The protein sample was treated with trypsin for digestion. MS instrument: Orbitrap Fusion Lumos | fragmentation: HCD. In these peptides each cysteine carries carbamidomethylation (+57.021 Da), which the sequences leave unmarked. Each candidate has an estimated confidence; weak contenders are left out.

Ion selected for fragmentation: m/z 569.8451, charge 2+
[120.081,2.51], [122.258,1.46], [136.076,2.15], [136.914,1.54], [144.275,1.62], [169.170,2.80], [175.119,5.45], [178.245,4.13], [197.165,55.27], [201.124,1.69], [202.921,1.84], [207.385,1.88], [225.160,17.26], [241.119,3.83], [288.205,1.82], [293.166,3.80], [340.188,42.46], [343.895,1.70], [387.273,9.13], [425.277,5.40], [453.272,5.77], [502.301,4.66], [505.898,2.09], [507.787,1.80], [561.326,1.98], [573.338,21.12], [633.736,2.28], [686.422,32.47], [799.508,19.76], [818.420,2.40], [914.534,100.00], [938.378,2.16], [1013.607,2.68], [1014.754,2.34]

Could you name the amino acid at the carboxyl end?
R, arginine.

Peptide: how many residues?
The peptide has 10 residues.

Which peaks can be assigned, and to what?
ion	m/z
y1	175.119
a2	197.165
b2	225.160
y2	288.205
b3	340.188
y3	387.273
a4	425.277
b4	453.272
y4	502.301
y5	573.338
y6	686.422
y7	799.508
y8	914.534
y9	1013.607

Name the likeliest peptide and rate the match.
[+26.0157]-VVDILADVLR (85%)

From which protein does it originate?
Cytochrome b-c1 complex subunit 1, mitochondrial (ucr-1, P98080), residues 133 to 142.

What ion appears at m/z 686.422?
m/z 686.422 is identified as y6, representing the last 6 residues (LADVLR), charge 1+.

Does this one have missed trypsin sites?
There are none.

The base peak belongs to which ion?
That peak, m/z 914.534, is y8: the last 8 residues (DILADVLR), charge 1+.